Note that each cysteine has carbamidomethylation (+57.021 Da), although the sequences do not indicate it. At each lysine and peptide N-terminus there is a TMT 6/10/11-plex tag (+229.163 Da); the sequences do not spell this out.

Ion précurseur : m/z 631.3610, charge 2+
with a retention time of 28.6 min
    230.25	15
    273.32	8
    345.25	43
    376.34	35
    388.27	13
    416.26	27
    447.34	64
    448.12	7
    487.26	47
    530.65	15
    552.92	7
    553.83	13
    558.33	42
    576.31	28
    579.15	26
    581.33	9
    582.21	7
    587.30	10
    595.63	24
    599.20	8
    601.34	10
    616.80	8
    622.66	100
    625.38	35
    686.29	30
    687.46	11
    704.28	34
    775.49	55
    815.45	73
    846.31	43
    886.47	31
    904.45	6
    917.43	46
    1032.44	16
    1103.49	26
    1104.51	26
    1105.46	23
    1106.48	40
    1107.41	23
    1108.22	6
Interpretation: DAAAQEAK (confidence 0.99)
Modifications: only the fixed ones
Theoretical neutral mass: 1260.7080 Da
Precursor error: -0.4 ppm
Explained intensity: 66%
Cleavages seen: 7 of 7
Order not fixed by the main ion series: none
Assigned peaks:
345.25  b1
376.34  y1
388.27  a2
416.26  b2
447.34  y2
487.26  b3
558.33  b4
576.31  y3
622.66  prec-18^2+
686.29  b5
687.46  b5 13C
704.28  y4
775.49  y5
815.45  b6
846.31  y6
886.47  b7
917.43  y7

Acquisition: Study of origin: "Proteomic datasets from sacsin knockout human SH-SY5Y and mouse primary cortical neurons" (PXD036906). Species sampled: Mus musculus. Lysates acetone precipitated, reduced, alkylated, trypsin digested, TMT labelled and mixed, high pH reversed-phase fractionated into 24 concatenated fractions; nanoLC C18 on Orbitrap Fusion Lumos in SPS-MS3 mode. Digested with trypsin. The fragmentation method was CID. Low-resolution MS/MS; allow 0.5 m/z on fragment masses.